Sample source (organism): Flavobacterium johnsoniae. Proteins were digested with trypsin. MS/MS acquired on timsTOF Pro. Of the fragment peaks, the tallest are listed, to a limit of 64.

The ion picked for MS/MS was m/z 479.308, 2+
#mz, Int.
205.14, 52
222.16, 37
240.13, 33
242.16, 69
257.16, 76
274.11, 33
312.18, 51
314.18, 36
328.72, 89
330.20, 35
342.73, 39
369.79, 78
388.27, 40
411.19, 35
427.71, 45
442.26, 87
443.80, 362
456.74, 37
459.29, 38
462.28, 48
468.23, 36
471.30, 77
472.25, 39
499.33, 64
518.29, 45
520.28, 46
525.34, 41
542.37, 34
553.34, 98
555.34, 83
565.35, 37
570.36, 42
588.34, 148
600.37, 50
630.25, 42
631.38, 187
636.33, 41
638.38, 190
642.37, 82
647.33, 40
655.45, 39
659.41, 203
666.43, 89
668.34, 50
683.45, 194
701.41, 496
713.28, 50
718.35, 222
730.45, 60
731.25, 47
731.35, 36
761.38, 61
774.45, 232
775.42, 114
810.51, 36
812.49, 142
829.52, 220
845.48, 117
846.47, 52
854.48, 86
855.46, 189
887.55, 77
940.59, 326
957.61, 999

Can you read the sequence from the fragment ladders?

A neutral mass of 956.601 Da follows from the precursor at m/z 479.308 with charge 2+.

y ladder (C-terminus first), start = water + proton (19.018):
y? 459.29: +440.27 = residues left unassigned
y? 588.34: +129.05 = E
y? 701.41: +113.07 = L/I
y? 829.52: +128.11 = K
The last y ion falls 128.09 short of MH+, which corresponds to K

Series: b; read from: N-terminus; start: a proton (1.007):
b? 499.33: +498.32 = residues left unassigned
b? 570.36: +71.03 = A
b? 683.45: +113.09 = L/I
From the last b ion up to MH+ less water: 256.15 = a gap that could be K + Q

Result: KKLEAL[256.15], incomplete where a mass is shown. L stands for leucine or isoleucine, which have the same mass.

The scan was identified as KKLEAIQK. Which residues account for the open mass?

- QK: calculated 256.154, observed 256.15
Its calculated mass is 956.602 Da, and the precursor gives 956.601.

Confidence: 0.99
What each peak is:
- y2-H2O, 257.16
- y4, 459.29
- b4, 499.33
- a5, 542.37
- b5-NH3, 553.34
- b5, 570.36
- y5, 588.34
- a6, 655.45
- b6-NH3, 666.43
- b6, 683.45
- y6, 701.41
- y7-NH3, 812.49
- y7, 829.52
- precursor, 957.61